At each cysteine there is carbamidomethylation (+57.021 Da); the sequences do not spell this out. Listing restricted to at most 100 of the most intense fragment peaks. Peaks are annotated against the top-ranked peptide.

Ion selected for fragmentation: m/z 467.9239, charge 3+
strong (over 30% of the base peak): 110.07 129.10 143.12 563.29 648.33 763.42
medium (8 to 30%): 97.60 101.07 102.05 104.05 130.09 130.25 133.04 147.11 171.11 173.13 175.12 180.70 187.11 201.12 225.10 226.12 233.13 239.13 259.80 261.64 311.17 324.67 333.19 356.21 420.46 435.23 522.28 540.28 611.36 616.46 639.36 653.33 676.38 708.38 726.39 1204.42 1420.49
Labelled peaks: 101.07 (imm Q), 143.12 (LG-CO internal), 171.11 (LG internal), 173.13 (SL-CO internal), 175.12 (y1), 187.11 (SV internal), 201.12 (SL internal), 226.12 (QP internal), 261.64 (b5-H2O²⁺), 311.17 (b6-H2O²⁺), 356.21 (b3), 435.23 (y3), 522.28 (b5-H2O), 540.28 (b5), 563.29 (y5), 611.36 (a6), 639.36 (b6), 676.38 (y6), 708.38 (b7-H2O), 726.39 (b7), 763.42 (y7)
Matches:
- RAQPSVSLGAPYR (firm)
Mass error: -1.8 ppm
Explained intensity: 59%
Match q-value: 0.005
Specificity: one end was not made by the enzyme

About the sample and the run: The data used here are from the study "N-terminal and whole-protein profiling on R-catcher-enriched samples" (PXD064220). The biological source of the sample is Homo sapiens. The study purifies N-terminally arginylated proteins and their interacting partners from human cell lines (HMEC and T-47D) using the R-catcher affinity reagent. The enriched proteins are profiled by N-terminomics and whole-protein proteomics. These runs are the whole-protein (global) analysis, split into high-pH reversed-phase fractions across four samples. Sample conditions: material: cell line lysate, R-catcher-enriched proteins; treatment: R-catcher pull-down (N-terminal arginylation binder); extract: whole-protein tryptic digest, high-pH RPLC fractionated; fraction: high-pH fraction 01. Digestion protease: trypsin. The measurements used Q Exactive as the mass spectrometer and HCD for fragmentation.